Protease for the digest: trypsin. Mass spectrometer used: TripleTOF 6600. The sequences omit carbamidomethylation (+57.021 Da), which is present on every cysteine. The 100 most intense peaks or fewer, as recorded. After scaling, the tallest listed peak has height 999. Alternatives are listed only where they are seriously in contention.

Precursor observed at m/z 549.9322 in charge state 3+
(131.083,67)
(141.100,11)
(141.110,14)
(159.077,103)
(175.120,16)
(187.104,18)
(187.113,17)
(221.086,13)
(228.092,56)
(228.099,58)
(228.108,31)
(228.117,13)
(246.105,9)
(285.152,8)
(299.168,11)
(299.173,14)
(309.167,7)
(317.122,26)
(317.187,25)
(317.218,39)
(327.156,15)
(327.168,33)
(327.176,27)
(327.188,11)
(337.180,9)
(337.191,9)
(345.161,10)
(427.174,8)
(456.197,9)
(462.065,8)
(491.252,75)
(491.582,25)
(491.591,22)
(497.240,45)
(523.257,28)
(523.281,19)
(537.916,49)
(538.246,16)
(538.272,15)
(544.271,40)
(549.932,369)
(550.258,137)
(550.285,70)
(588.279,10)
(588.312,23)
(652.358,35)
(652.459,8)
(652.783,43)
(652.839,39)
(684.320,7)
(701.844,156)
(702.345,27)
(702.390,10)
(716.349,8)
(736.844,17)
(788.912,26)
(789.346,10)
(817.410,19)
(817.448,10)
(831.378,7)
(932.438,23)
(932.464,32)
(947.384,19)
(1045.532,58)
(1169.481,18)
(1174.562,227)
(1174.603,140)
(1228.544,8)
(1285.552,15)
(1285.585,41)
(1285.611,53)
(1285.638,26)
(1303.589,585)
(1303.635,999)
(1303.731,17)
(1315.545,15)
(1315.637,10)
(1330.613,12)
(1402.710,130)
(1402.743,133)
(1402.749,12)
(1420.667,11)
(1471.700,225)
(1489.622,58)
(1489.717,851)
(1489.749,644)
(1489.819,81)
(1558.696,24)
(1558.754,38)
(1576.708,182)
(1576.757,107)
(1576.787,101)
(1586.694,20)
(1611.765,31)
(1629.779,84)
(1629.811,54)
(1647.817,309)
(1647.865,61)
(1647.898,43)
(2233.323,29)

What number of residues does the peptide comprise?
Residue count: 14.

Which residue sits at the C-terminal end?
R (arginine).

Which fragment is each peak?
175.12 -> y1, 817.41 -> y6, 932.44 -> y7, 1045.53 -> y8, 523.26 -> y8^2, 1174.56 -> y9, 1303.64 -> y10, 1402.71 -> y11, 701.84 -> y11^2, 1489.72 -> y12, 497.24 -> y12^3, 1576.76 -> y13, 159.08 -> b2, 246.11 -> b3, 716.35 -> b7, 831.38 -> b8, 1285.61 -> y10-18, 1471.70 -> y12-18, 736.84 -> y12-17^2, 1558.75 -> y13-18, 228.10 -> b3-18, 327.17 -> b4-18, 1228.54 -> b11-17, 131.08 -> a2, 549.93 -> prec^3, 702.35 -> y11^2 iso1

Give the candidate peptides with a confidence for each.
ASSVEEIDEERLDR
Confidence: secure
Next best: none